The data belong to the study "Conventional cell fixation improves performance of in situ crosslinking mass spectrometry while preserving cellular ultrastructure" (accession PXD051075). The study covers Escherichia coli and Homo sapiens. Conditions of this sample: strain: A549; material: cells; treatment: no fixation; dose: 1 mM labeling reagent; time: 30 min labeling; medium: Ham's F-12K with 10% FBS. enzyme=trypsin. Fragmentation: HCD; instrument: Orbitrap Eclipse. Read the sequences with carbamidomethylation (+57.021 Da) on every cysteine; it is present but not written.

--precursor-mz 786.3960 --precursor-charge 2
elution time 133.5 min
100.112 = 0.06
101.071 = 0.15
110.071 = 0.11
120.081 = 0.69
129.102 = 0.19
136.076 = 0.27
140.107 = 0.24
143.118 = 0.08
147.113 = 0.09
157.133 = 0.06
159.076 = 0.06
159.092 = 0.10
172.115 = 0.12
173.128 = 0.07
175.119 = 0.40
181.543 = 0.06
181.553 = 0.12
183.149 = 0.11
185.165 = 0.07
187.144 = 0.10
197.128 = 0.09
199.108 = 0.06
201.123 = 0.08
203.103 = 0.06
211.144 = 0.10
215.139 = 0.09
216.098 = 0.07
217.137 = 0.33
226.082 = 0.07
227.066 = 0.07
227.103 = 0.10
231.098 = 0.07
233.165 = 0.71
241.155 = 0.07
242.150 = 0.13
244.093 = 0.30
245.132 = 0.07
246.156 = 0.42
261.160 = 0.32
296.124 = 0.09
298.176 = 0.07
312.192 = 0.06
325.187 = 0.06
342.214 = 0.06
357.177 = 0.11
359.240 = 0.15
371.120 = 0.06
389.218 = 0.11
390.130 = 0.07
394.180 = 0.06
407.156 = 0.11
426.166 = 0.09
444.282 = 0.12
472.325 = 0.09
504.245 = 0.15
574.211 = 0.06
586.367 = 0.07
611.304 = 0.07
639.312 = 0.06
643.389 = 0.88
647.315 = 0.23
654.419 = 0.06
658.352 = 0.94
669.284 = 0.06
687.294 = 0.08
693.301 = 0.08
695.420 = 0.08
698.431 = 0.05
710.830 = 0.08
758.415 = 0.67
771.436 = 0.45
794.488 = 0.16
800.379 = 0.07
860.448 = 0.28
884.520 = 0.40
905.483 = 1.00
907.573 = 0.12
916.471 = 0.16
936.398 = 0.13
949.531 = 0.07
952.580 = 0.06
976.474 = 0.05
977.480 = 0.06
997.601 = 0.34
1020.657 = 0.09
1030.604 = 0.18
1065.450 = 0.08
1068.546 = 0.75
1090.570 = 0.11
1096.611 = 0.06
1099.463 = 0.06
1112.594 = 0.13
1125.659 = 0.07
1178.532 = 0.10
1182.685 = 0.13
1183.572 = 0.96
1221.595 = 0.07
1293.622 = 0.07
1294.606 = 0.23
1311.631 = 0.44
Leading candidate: FLQDYFDGNLK[+56.0262]R - 90%
Chemical formula: C73H106N18O21; Matched intensity: 51%; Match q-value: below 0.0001; Measured neutral mass: 1570.777 Da; Residues whose order the peaks leave open: F1-L2
Assignments: imm(Q) 101.071, imm(F) 120.081, imm(Y) 136.076, y(1) 175.119, QD-CO internal 216.098, a(2) 233.165, LQ internal 242.150, QD internal 244.093, b(2) 261.160, y(2)-NH3 342.214, LQD internal 357.177, y(2) 359.240, b(3) 389.218, QDY internal 407.156, DYF internal 426.166, y(3) 472.325, b(4) 504.245, y(4) 586.367, y(5) 643.389, y(10)-H2O^2 647.315, y(6) 758.415, y(7) 905.483, y(8) 1068.546, y(9) 1183.572, y(10)-H2O 1293.622, y(10)-NH3 1294.606, y(10) 1311.631